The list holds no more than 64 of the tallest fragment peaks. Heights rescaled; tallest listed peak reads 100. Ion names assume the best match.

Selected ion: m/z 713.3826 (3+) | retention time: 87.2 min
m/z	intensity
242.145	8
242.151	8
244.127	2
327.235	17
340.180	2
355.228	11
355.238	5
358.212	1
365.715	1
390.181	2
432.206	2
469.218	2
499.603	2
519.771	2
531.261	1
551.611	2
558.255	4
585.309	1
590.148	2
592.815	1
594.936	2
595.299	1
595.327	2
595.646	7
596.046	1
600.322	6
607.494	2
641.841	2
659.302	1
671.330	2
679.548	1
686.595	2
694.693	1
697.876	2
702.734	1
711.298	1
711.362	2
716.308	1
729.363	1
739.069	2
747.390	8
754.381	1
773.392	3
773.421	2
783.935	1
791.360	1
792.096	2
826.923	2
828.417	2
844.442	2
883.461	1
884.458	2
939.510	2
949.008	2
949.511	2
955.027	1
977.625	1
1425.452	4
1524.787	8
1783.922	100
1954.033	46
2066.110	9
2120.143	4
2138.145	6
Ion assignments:
1783.922: y15
1954.033: y17
242.151: b3
747.390: y6
600.322: y5
2138.145: prec
558.255: PMSEL internal
949.511: y16++ isotope
949.008: y16++
939.510: b17++
390.181: y3
883.461: y15-H2O++
358.212: FPL internal
Candidates:
  AIGLPMSELITHKFPLEEI 90%
Formula: C99H160N22O28S | Theoretical neutral mass: 2137.1493 Da | Error: -10.9 ppm | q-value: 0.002 | Order not fixed by the main ion series: A1-I2, P5-K13, P15-L16, E18-I19

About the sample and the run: For digestion, trypsin was used.